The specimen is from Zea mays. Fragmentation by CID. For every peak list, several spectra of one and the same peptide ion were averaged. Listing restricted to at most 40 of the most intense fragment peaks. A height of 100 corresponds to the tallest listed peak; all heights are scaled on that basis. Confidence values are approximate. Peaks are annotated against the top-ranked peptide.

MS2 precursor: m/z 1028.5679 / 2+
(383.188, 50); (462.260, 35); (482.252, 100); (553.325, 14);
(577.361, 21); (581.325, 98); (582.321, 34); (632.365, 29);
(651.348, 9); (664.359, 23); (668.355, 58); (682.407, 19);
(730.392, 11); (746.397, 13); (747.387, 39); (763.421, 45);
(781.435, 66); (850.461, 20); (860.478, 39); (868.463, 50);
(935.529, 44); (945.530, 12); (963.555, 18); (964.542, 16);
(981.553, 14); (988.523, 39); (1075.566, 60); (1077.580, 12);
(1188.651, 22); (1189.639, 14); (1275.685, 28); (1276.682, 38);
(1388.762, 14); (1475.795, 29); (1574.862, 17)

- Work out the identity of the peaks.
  {"y4": 462.260, "y6 +GL": 632.365, "y7 +D": 747.387, "y8 +I": 860.478, "y9 +Q": 988.523, "y10 +S": 1075.566, "y11 +L": 1188.651, "y12 +S": 1275.685, "y13 +L": 1388.762, "y14 +S": 1475.795, "y15 +V": 1574.862, "y18^2 +PVV": 935.529, "b4": 383.188, "b5 +V": 482.252, "b6 +V": 581.325, "b7 +S": 668.355, "b8 +L": 781.435, "b9 +S": 868.463, "b10 +L": 981.553, "b8-H2O": 763.421, "b9-H2O": 850.461, "b10-H2O": 963.555, "a6": 553.325, "b6 isotope": 582.321, "b10-H2O isotope": 964.542, "y11 isotope": 1189.639, "y12 isotope": 1276.682}

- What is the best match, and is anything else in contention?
  GEPVVVSLSLSQIDGLSSIR (99%)

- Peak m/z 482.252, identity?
  mz=482.252; ion=b5; description=the first 5 residues (GEPVV), charge 1+

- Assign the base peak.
  At m/z 482.252 the ion is b5, which denotes the first 5 residues (GEPVV), charge 1+.

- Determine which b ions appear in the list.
  b4, b5, b6, b7, b8, b9 and b10.